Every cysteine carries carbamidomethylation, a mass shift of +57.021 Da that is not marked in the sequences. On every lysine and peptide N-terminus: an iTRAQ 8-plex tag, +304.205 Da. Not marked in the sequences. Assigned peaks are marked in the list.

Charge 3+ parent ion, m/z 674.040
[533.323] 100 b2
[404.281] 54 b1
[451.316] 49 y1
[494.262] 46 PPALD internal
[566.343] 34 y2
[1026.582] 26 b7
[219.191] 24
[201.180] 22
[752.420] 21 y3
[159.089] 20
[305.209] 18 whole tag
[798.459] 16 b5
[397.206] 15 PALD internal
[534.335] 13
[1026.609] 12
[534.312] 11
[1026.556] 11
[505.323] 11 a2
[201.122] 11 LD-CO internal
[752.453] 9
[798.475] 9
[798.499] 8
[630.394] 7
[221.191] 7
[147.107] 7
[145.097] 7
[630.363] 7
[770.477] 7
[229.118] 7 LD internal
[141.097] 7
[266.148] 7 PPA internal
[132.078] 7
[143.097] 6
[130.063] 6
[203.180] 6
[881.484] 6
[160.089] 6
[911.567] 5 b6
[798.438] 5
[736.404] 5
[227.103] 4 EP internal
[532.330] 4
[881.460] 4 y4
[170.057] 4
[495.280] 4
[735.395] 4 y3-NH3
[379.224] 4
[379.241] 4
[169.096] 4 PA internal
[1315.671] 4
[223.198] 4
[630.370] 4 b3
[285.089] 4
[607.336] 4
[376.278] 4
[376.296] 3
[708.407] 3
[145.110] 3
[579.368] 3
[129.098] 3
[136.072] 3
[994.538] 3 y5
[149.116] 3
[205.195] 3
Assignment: VEPPALDLEWDK
Confidence: 99%
Modified residues: only the fixed ones
Matched intensity: 59%
Bond coverage: 10 of 11
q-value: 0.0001
Neutral mass: 2019.098 Da

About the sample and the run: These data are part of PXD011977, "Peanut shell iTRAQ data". The biological material was derived from Arachis hypogaea. Sample conditions: run type: fraction series; material: shell; extract: high-pH reversed-phase peptide fraction; itraq channels: mixed treatment conditions. The digest was prepared with trypsin. Instrument of acquisition: TripleTOF 5600.